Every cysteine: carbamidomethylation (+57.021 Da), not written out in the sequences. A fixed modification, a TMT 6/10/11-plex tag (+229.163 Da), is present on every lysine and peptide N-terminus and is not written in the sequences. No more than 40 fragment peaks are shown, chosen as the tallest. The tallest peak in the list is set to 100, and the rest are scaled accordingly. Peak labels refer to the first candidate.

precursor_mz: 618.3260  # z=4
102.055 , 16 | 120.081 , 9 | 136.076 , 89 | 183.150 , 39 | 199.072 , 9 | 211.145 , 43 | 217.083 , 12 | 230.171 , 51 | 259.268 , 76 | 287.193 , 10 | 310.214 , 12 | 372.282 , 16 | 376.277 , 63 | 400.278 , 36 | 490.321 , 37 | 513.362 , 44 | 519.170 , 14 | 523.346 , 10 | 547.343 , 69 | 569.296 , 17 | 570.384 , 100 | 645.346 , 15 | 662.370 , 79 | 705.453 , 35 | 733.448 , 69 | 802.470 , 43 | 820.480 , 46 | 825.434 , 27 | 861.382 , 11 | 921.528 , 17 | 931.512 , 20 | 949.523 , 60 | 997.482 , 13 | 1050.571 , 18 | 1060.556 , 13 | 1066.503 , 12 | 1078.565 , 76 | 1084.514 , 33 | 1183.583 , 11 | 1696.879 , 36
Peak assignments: 376.277 is y1, 490.321 is y2, 547.343 is y3, 287.193 is b1, 400.278 is b2, 513.362 is b3, 570.384 is b4, 733.448 is b5, 820.480 is b6, 949.523 is b7, 1078.565 is b8, 1066.503 is y8-17, 802.470 is b6-18, 931.512 is b7-18, 1060.556 is b8-18, 372.282 is a2, 705.453 is a5, 921.528 is a7, 1050.571 is a8, 183.150 is internal PL-28, 199.072 is internal SE-18, 211.145 is internal PL, 217.083 is internal SE, 310.214 is internal PLV, 569.296 is internal PLVSGD, 102.055 is immonium E, 136.076 is immonium Y, 230.171 is cleaved tag
Best candidate: GILGYSEEPLVSGDYNGNK (confidence 99%)
Mods: only the fixed ones
Elemental formula: C104[13C]8H174N24[15N]2O36
Precursor error: -1.8 ppm
Matched intensity: 76%
Order not fixed by the main ion series: P9-N16

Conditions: Sample organism: Bacillus subtilis PY79. Sample details: strain: PY79; material: mature spores; extract: high pH reversed-phase peptide fraction; fraction: 3. Digested with trypsin. Run on Orbitrap Fusion.